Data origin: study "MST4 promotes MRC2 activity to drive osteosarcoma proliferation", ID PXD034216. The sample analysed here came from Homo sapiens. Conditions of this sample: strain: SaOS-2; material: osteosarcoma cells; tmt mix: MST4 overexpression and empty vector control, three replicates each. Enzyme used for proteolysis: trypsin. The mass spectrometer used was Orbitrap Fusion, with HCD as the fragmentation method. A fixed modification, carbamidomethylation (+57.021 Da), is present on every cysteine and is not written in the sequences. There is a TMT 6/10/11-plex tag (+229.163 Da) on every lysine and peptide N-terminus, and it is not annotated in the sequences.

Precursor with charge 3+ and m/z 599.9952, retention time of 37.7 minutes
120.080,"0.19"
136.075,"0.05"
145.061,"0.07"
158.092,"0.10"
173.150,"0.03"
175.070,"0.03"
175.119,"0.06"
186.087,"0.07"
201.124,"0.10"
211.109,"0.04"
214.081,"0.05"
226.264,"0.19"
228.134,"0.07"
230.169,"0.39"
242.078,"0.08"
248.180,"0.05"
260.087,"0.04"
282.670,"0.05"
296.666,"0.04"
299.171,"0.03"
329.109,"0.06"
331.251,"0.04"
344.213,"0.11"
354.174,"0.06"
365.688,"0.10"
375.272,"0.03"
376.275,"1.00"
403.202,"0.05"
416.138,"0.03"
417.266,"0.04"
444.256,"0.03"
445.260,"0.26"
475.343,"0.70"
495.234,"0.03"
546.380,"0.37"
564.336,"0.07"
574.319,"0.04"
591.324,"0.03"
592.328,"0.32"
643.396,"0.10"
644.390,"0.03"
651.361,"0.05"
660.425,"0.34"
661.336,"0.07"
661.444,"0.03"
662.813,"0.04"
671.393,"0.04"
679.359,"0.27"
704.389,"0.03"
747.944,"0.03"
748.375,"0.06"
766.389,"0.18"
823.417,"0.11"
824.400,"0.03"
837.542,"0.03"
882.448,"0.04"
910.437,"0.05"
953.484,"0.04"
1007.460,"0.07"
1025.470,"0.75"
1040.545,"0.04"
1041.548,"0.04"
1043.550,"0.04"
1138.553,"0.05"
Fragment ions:
376.275: y1
475.343: y2
546.380: y3
660.425: y4
344.213: b1
445.260: b2
592.328: b3
679.359: b4
766.389: b5
823.417: b6
910.437: b7
1025.470: b8
1138.553: b9
643.396: y4-NH3
574.319: b3-H2O
748.375: b5-H2O
1007.460: b8-H2O
417.266: a2
564.336: a3
651.361: a4
882.448: a7
145.061: internal-SG
158.092: internal-NA-CO
175.070: internal-SS
186.087: internal-NA
228.134: internal-LN
242.078: internal-GSD-H2O
260.087: internal-GSD
299.171: internal-LNA
120.080: imm F
230.169: cleaved tag
Peptide candidates:
1. NTFSSGSDLNAVK (firm)
Formula: C72[13C]8H130N18[15N]2O26
Monoisotopic mass: 1796.9674 Da
Precursor mass error: -2.0 ppm
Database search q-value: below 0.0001
From protein: Ethylmalonyl-CoA decarboxylase (ECHDC1, Q9NTX5)
Order not fixed by the main ion series: none